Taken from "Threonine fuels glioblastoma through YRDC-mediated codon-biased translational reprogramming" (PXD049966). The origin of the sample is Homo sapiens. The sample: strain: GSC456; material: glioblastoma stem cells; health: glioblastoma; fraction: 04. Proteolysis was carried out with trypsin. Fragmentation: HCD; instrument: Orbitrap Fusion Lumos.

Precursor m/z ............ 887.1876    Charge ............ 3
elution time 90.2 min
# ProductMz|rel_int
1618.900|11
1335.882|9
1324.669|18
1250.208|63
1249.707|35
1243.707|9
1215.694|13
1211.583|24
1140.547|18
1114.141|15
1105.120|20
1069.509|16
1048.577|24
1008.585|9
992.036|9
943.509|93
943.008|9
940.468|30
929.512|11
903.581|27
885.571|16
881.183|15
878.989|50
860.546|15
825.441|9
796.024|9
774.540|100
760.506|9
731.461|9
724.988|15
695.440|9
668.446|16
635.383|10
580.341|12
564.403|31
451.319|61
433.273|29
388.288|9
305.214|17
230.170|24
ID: [TMTpro]-QFSSADEAALK[TMTpro]EPIIK[TMTpro]
Confidence in the match: 99%
Could also be: none
Modifications: a TMTpro tag on the N-terminus, a TMTpro tag on K11 and a TMTpro tag on K16 | Chemical formula: C102[13C]21H202N22[15N]6O35 | Precursor error: -0.2 ppm | Matched intensity: 76% | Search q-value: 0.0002 | Source protein: Methylcrotonoyl-CoA carboxylase beta chain, mitochondrial (MCCC2, Q9HCC0) | Location: 496-511 | Order taken from the database: S3-A5
Peak annotations: 774.54: y(4) | 943.51: b(12)^2 | 451.32: y(1) | 878.99: b(11)^2 | 564.40: y(2) | 940.47: b(6) | 433.27: b(1) | 903.58: y(5) | 1211.58: b(9) | 1048.58: b(14)^2 | 1105.12: b(15)^2 | 1140.55: b(8) | 1324.67: b(10) | 305.21: tag ion | 668.45: y(6)^2 | 885.57: y(5)-18 | 1069.51: b(7) | 860.55: y(10)^2 | 881.18: prec-18^3 | 1114.14: y(15)^2 | 724.99: y(7)^2 | 580.34: b(2) | 992.04: b(13)^2 | 825.44: b(5) | 796.02: y(9)^2 | 1335.88: y(6) | 760.51: y(8)^2